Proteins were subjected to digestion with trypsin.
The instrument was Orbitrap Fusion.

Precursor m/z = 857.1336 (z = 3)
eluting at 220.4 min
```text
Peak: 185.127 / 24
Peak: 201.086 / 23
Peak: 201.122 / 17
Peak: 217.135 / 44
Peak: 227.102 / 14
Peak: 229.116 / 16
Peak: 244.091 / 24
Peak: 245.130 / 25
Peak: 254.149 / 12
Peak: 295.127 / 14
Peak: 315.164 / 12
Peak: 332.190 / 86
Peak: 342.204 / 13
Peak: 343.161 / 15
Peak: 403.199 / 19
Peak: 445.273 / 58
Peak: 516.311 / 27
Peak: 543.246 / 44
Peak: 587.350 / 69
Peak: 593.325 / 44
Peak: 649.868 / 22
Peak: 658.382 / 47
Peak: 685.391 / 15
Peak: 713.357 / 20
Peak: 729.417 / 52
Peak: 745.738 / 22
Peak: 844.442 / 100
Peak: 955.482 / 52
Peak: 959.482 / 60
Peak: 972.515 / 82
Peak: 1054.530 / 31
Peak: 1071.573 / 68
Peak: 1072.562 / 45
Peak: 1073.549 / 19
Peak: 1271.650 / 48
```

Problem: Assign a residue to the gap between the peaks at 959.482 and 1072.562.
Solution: Observed difference: 113.080. Matching residue: leucine or isoleucine (L/I). Residue mass: 113.084.

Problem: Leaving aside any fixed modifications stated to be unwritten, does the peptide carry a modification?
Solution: No, there is none to report.

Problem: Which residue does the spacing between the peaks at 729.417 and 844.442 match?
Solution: The spacing comes out at 115.025. That corresponds to aspartate (D), residue mass 115.027.

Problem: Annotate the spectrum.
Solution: y(3) +GQK 332.190; y(4) +L 445.273; y(5) +A 516.311; y(6) +A 587.350; y(7) +A 658.382; y(8) +A 729.417; y(9) +D 844.442; y(11) +VQ 1071.573; y(13) +AE 1271.650; b(2) +ML 245.130; b(4) +AS 403.199; b(9) 959.482; b(10) +L 1072.562; y(3)-NH3 315.164; y(10)-NH3 955.482; b(7)-H2O 713.357; a(2) 217.135; internal LA 185.127; internal AE 201.086; internal SL 201.122; internal ID 229.116; internal QD 244.091; internal VQD 343.161

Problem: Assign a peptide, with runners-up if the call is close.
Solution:
- MLASLQSIDLLLAEVQDAAAALGQK - 0.99

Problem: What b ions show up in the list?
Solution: b2, b4, b9 and b10.

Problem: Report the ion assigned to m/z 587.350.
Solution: At m/z 587.350 the ion is y(6), which denotes the last 6 residues (AALGQK), charge 1+.